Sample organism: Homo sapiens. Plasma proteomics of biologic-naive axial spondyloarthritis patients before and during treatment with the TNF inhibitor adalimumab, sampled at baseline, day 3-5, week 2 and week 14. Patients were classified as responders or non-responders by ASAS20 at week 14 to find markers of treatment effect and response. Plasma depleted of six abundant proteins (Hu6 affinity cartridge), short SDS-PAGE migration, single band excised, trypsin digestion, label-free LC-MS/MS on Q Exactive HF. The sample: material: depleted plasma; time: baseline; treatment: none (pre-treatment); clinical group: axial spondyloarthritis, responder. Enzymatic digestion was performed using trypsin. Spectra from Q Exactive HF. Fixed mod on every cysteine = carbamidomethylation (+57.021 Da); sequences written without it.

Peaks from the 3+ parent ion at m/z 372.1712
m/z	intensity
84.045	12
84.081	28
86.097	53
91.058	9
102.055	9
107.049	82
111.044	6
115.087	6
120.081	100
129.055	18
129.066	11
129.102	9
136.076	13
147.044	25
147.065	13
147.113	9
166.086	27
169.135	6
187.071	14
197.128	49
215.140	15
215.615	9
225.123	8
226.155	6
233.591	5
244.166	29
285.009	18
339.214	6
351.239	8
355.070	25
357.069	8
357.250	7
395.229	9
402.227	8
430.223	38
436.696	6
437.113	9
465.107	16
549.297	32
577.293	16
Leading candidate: EIGELYLPK, carrying an iron(III) ion in place of three protons (+52.911 Da) at an undetermined site [0.65]
Fragment matches:
mz,ion
84.045,immonium E-H2O
84.081,immonium K-NH3
86.097,immonium L/I
102.055,a1+
129.102,y1-H2O+
136.076,immonium Y
147.113,y1+
215.140,a2+
225.123,b2-H2O+
226.155,y2-H2O+
244.166,y2+
357.250,y3+
436.696,y7++